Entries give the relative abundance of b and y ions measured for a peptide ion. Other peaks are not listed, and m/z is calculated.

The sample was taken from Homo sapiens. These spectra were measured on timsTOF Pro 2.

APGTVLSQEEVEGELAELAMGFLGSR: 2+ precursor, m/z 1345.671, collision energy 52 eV
319.1725 15 y3
426.2347 49 b5
432.2565 37 y4
539.3188 53 b6
579.3250 14 y5
626.3508 41 b7
636.3464 62 y6
754.4094 32 b8
767.3868 14 y7
838.4240 75 y8
883.4520 70 b9
951.5081 53 y9
1012.4946 49 b10
1080.5507 100 y10
1111.5630 45 b11
1151.5878 59 y11
1240.6056 95 b12
1264.6719 40 y12
1297.6271 16 b13
1426.6697 14 b14
1450.7358 82 y14
1539.7537 95 b15
1579.7784 48 y15
1610.7908 44 b16
1678.8469 66 y16

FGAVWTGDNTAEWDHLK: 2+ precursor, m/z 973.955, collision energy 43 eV
276.1343 29 b3
375.2027 100 b4
397.2558 61 y3
512.2827 58 y4
561.2820 61 b5
662.3297 87 b6
698.3621 59 y5
834.3781 71 b8
898.4418 58 y7
1049.4686 45 b10
1113.5323 13 y9
1285.5808 47 y11
1386.6284 53 y12
1435.6277 13 b13
1572.7078 28 y13

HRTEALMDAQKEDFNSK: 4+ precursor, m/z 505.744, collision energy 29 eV
234.1448 10 y2
348.1877 47 y3
477.7267 100 b8²⁺
495.2562 11 y4
498.2433 21 y8²⁺
524.2576 64 b4
533.7618 57 y9²⁺
595.2947 70 b5
610.2831 37 y5
708.3787 36 b6
739.3257 22 y6
763.3568 33 b13²⁺

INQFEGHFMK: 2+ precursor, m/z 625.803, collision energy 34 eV
228.1343 70 b2
356.1928 35 b3
425.2217 30 y3
562.2806 100 y4
619.3021 14 y5
748.3447 68 y6
826.3842 51 b7
895.4131 91 y7
973.4526 32 b8
1023.4717 46 y8
1137.5146 59 y9